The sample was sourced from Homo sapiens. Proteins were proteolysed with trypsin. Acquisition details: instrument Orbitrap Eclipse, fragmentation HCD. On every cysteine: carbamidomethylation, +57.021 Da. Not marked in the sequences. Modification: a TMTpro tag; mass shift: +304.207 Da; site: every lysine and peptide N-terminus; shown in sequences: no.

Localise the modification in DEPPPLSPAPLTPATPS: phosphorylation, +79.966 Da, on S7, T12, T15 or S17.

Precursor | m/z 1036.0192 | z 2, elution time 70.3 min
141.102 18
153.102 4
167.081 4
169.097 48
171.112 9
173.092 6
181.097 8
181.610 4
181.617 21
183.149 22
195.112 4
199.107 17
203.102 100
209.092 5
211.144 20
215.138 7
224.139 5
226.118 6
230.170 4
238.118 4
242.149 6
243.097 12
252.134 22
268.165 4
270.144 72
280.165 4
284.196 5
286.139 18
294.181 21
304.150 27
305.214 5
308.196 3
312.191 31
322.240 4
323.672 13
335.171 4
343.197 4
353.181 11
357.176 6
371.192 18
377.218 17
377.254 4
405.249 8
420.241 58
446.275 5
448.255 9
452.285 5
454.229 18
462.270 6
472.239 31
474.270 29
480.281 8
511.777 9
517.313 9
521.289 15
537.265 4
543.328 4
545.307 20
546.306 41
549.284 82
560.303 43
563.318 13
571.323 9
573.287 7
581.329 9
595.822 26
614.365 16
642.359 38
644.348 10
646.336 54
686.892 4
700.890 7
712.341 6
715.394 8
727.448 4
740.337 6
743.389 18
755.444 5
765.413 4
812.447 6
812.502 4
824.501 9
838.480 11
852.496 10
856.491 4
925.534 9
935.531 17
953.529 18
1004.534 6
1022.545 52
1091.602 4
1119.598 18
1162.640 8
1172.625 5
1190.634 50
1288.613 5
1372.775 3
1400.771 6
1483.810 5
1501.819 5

y6 at 573.287 and b9 at 1288.613 can be explained by S7 but not by T12. Fits S7, not T15: y3 at 304.150, y5 at 472.239 and y6 at 573.287. Looking at y2 at 203.102, y3 at 304.150 and y5 at 472.239, the match is with S7, not with S17. Result: site S7, DEPPPLS[+79.9663]PAPLTPATPS.

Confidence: almost certain
Peaks accounted for: y2 (203.10); y3 (304.15); y5 (472.24); y6 (573.29); b1 (420.24); b2 (549.28); b3 (646.34); b4 (743.39); b6 (953.53); b9 (1288.61); y3-H2O (286.14); y4-H2O (357.18); y5-H2O (454.23); y8-H2O (765.41); b7-H3PO4 (1022.55); b8-H3PO4 (1119.60); b9-H3PO4 (1190.63); b11-H3PO4 (1400.77); b12-H3PO4 (1501.82); a2 (521.29); a4 (715.39); a6 (925.53); internal TPA-H2O (252.13); internal TPA (270.14); internal PLT-H2O (294.18); internal PPL (308.20); internal PLT (312.19); internal TPAT (371.19); internal PPPL (405.25); internal PAPLT (480.28); internal PLTPAT (581.33); tag ion (305.21)